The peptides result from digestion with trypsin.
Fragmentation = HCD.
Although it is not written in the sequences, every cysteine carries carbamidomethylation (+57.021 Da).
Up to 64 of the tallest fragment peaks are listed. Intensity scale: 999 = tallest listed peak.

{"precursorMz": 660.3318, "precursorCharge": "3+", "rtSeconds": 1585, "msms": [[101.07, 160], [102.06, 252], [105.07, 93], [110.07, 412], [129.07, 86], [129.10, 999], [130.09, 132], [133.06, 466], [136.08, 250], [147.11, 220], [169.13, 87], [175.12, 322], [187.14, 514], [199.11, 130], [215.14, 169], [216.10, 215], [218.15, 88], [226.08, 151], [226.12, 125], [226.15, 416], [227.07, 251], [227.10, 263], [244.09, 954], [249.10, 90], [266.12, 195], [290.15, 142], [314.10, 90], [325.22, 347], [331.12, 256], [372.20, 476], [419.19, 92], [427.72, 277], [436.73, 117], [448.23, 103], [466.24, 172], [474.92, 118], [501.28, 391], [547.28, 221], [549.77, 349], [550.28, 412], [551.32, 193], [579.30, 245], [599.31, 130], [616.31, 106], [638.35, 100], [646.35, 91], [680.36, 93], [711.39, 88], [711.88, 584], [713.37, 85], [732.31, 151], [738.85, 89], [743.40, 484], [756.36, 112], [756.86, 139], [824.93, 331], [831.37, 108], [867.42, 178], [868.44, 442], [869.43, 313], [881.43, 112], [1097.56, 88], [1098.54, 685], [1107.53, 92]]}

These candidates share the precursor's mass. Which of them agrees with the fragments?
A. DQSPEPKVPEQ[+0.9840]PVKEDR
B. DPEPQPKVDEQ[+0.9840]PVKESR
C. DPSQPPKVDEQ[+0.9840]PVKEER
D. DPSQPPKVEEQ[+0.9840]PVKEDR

A. The matched b and y ions number 18 for A, 1 for B, 1 for C and 9 for D.

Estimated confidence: very strong, 99%
Fragment assignments: 175.12: y1, 290.15: y2, 419.19: y3, 547.28: y4, 646.35: y5, 743.40: y6, 372.20: y6(2+), 436.73: y7(2+), 1098.54: y9, 549.77: y9(2+), 599.31: y10(2+), 711.88: y12(2+), 824.93: y14(2+), 868.44: y15(2+), 579.30: y15(3+), 244.09: b2, 331.12: b3, 881.43: b8, 1107.53: b10, 427.72: y7-H2O(2+), 226.08: b2-H2O, 227.07: b2-NH3, 314.10: b3-NH3, 216.10: a2, 199.11: internal PE-CO, 226.15: internal PK, 227.10: internal PE, 325.22: internal PKV, 551.32: internal PEPKV, 680.36: internal PKVPEQ[+0.9840], 101.07: Imm-Q, 102.06: Imm-E